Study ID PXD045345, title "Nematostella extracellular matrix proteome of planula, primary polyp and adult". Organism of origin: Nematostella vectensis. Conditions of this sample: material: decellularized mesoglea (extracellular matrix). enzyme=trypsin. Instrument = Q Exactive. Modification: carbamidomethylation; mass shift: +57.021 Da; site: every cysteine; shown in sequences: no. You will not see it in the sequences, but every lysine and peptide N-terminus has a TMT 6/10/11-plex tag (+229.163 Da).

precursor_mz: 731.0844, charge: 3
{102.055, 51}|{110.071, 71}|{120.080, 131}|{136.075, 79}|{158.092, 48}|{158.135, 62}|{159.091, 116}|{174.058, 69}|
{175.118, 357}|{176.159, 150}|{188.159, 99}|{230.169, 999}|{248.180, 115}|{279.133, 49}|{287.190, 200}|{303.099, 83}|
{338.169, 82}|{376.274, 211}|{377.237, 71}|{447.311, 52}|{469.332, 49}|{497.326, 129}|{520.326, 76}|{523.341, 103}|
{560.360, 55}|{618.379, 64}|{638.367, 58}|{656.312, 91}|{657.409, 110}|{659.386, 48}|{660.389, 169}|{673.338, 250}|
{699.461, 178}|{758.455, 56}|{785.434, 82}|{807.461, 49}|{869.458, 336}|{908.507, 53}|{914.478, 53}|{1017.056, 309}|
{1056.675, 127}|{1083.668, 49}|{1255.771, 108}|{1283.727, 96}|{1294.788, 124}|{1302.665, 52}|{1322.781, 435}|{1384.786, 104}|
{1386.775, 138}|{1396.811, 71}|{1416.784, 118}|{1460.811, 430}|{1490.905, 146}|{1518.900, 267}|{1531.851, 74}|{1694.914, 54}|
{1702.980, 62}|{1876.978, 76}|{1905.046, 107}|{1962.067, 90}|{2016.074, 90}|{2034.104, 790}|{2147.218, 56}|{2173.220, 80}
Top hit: GPLYFTGKPVPSWQR
Conf.: firm
Elemental formula: C99[13C]8H161N23[15N]2O24
Precursor error: -1.9 ppm
Bonds covered: 9 of 14
Source protein: Carboxylic ester hydrolase (NEMVEDRAFT_v1g31599, A7RN07)
Protein positions: 403-417
Protein's organism: Nematostella vectensis
Measured neutral mass: 2190.231 Da
Fragment matches:
{102.055, 51} <?>|{110.071, 71} <?>|{120.080, 131} <Imm-F>|{136.075, 79} <Imm-Y>|{158.092, 48} <y1-NH3+>|{158.135, 62} <?>|{159.091, 116} <Imm-W>|{174.058, 69} <?>|
{175.118, 357} <y1+>|{176.159, 150} <?>|{188.159, 99} <?>|{230.169, 999} <intact tag>|{248.180, 115} <?>|{279.133, 49} <?>|{287.190, 200} <b1+>|{303.099, 83} <?>|
{338.169, 82} <?>|{376.274, 211} <?>|{377.237, 71} <?>|{447.311, 52} <?>|{469.332, 49} <a3+>|{497.326, 129} <b3+>|{520.326, 76} <?>|{523.341, 103} <?>|
{560.360, 55} <?>|{618.379, 64} <?>|{638.367, 58} <?>|{656.312, 91} <y5-NH3+>|{657.409, 110} <?>|{659.386, 48} <?>|{660.389, 169} <b4+>|{673.338, 250} <y5+>|
{699.461, 178} <?>|{758.455, 56} <?>|{785.434, 82} <?>|{807.461, 49} <b5+>|{869.458, 336} <y7+>|{908.507, 53} <b6+>|{914.478, 53} <?>|{1017.056, 309} <?>|
{1056.675, 127} <?>|{1083.668, 49} <?>|{1255.771, 108} <?>|{1283.727, 96} <y9+>|{1294.788, 124} <a8+>|{1302.665, 52} <?>|{1322.781, 435} <b8+>|{1384.786, 104} <y10+>|
{1386.775, 138} <?>|{1396.811, 71} <?>|{1416.784, 118} <?>|{1460.811, 430} <?>|{1490.905, 146} <a10+>|{1518.900, 267} <b10+>|{1531.851, 74} <y11+>|{1694.914, 54} <y12+>|
{1702.980, 62} <b12+>|{1876.978, 76} <?>|{1905.046, 107} <y14+>|{1962.067, 90} <?>|{2016.074, 90} <?>|{2034.104, 790} <?>|{2147.218, 56} <?>|{2173.220, 80} <?>